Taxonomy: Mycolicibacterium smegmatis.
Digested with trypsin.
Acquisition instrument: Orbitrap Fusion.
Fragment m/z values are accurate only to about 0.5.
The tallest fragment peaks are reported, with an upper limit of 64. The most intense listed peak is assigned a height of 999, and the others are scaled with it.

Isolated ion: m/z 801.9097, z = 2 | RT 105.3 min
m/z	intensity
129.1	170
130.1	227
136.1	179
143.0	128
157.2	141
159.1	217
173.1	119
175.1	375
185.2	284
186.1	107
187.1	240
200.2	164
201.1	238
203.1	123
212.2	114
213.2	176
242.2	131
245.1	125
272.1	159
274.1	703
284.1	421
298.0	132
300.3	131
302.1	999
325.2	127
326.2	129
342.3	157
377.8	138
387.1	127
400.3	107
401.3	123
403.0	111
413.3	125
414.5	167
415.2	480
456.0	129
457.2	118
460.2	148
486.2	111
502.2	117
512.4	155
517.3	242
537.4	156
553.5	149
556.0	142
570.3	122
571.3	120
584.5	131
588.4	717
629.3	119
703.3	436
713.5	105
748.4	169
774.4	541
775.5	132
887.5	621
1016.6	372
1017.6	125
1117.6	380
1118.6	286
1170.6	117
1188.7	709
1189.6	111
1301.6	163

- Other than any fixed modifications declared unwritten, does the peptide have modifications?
  The answer is no.

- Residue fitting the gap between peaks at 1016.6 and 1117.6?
  The match is threonine (T): gap 101.0, residue mass 101.0.

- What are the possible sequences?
  DWLATELADAGATIR
Confidence: confident

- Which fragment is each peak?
  m/z 157.2: y1-H2O
m/z 159.1: W immonium
m/z 175.1: y1
m/z 274.1: a2
m/z 284.1: b2-H2O
m/z 302.1: b2
m/z 387.1: a3
m/z 415.2: b3
m/z 460.2: y4
m/z 486.2: b4
m/z 517.3: y5
m/z 570.3: y6-H2O
m/z 588.4: y6
m/z 703.3: y7
m/z 774.4: y8
m/z 775.5: y8 M+1
m/z 887.5: y9
m/z 1016.6: y10
m/z 1017.6: y10 M+1
m/z 1117.6: y11
m/z 1118.6: y11 M+1
m/z 1170.6: y12-H2O
m/z 1188.7: y12
m/z 1189.6: y12 M+1
m/z 1301.6: y13

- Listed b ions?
  b2, b3 and b4.

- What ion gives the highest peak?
  The identity of the m/z 302.1 peak is b2: the first 2 residues (DW), charge 1+.

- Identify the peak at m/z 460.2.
  m/z 460.2: y4, the last 4 residues (ATIR), charge 1+.

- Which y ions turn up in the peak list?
  y1, y4, y5, y6, y7, y8, y9, y10, y11, y12 and y13.